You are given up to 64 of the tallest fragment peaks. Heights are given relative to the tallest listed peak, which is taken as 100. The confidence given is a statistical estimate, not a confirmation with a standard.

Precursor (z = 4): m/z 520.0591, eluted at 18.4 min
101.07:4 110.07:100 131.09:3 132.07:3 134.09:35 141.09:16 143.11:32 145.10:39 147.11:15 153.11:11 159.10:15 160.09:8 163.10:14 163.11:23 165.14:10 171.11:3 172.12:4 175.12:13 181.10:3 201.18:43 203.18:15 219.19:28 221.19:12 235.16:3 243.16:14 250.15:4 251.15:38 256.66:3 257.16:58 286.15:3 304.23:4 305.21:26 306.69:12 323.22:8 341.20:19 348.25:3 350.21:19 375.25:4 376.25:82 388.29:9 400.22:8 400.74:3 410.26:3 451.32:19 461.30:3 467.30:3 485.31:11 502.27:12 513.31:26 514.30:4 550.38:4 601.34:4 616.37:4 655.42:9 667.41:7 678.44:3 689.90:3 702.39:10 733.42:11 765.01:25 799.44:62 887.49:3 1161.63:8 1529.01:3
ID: [iTRAQ8plex]-AHVSFK[iTRAQ8plex]PTVAQQR (confidence 99%)
Modifications: an iTRAQ 8-plex tag on the N-terminus and an iTRAQ 8-plex tag on K6
Molecular formula: C79[13C]14H153N27[15N]2O24
Calculated mass: 2076.2054 Da
Cleavages seen: 10 of 12
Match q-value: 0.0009
Order not shown by the fragments: A10-Q12
Matched peaks:
| m/z | ion |
|---|---|
| 175.12 | y1 |
| 502.27 | y4 |
| 601.34 | y5 |
| 702.39 | y6 |
| 799.44 | y7 |
| 400.22 | y7(2+) |
| 616.37 | y8(2+) |
| 689.90 | y9(2+) |
| 733.42 | y10(2+) |
| 376.25 | b1 |
| 513.31 | b2 |
| 257.16 | b2(2+) |
| 306.69 | b3(2+) |
| 350.21 | b4(2+) |
| 286.15 | y2-NH3 |
| 341.20 | b4-H2O(2+) |
| 348.25 | a1 |
| 485.31 | a2 |
| 171.11 | internal-VA |
| 667.41 | internal-SFK[iTRAQ8plex] |
| 101.07 | Q immonium |
| 110.07 | H immonium |
| 305.21 | cleaved tag |

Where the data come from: Sample details: organism: Mus musculus; strain: C57BL/6; material: circulating small extracellular vesicles from blood; extract: ultracentrifugation-purified small extracellular vesicles, tryptic peptides; diet: control diet and high fat diet samples mixed (iTRAQ). Peptides were generated by digestion with trypsin. What were the spectra measured on? Q Exactive.